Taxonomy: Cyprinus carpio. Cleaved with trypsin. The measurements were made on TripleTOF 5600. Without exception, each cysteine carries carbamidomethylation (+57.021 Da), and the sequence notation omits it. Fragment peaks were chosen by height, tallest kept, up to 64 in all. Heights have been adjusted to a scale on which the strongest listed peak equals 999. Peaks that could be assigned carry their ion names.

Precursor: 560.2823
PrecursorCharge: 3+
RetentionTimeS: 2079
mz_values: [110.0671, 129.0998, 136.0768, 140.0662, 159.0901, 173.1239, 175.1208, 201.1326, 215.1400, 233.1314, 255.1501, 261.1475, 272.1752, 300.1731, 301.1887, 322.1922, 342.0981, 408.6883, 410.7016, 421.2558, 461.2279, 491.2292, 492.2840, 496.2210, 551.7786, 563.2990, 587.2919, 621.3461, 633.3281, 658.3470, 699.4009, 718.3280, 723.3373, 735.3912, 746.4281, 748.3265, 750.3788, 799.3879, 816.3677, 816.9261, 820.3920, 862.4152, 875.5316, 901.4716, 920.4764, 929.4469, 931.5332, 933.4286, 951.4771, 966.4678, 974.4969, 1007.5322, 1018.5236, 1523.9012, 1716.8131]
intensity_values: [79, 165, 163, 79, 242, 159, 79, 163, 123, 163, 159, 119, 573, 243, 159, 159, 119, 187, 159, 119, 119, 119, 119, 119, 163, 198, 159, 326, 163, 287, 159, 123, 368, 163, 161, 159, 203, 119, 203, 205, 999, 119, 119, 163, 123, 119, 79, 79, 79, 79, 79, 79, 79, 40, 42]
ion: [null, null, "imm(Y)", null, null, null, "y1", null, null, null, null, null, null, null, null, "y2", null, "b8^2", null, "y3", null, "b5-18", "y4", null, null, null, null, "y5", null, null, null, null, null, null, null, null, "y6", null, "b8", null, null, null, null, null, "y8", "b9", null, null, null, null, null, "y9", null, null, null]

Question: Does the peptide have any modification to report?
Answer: No, none to report.

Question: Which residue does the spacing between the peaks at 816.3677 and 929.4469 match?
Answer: The residue mass of leucine or isoleucine (L/I) is 113.0841, which matches the gap of 113.0792.

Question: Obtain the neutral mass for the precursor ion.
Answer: First m/z − 1.00728, then × 3: 1677.825 Da.

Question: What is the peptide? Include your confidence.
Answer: DGAKHYSGLEEAVFR
Est. probability: 90%

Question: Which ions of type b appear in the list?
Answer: b8 and b9.

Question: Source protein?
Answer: T-complex protein 1 subunit theta (LOC109097668, A0A8C1GJR6), residues 17 to 31 (shared; other genes: 4).